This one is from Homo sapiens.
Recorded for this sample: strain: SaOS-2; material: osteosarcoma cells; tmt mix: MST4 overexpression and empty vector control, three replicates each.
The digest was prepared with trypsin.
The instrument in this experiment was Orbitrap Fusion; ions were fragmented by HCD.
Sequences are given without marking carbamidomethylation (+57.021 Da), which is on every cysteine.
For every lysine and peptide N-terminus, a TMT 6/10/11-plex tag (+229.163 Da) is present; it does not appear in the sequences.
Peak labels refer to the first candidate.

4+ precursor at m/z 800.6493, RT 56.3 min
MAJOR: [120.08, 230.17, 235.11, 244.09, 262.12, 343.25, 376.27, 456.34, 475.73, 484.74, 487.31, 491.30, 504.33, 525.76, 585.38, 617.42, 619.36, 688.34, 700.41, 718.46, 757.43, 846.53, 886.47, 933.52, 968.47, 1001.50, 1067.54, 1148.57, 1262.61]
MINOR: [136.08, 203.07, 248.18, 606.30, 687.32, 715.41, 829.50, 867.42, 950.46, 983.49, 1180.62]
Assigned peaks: y1 +K = 376.27, y2 +Q = 504.33, y3 +I = 617.42, y4 +T = 718.46, y5 +Q = 846.53, b1 +L = 343.25, b2 +L = 456.34, b3 +E = 585.38, b4 +D = 700.41, b5 +G = 757.43, b6 +E = 886.47, b7 +D = 1001.50, b8 +F = 1148.57, b9 +N = 1262.61, y2-NH3 = 487.31, y5-NH3 = 829.50, b7-H2O = 983.49, internal DS = 203.07, internal GDA = 244.09, internal FN = 262.12, imm. F = 120.08, tag ion = 230.17
First choice: LLEDGEDFNLGDALDSSN[+0.9840]SMQTIQK
Assignment confidence: 0.55
Lower-ranked matches: LLEDGEDFNLGDALDSSNSMQTIQK at M+1, probability 0.35
Deamidation and a 13C precursor both add about 1 Da.
From protein: Keratin, type I cytoskeletal 18 (KRT18, P05783)
Residues: 383-407
Protein's organism: Homo sapiens
Neutral mass: 3198.568 Da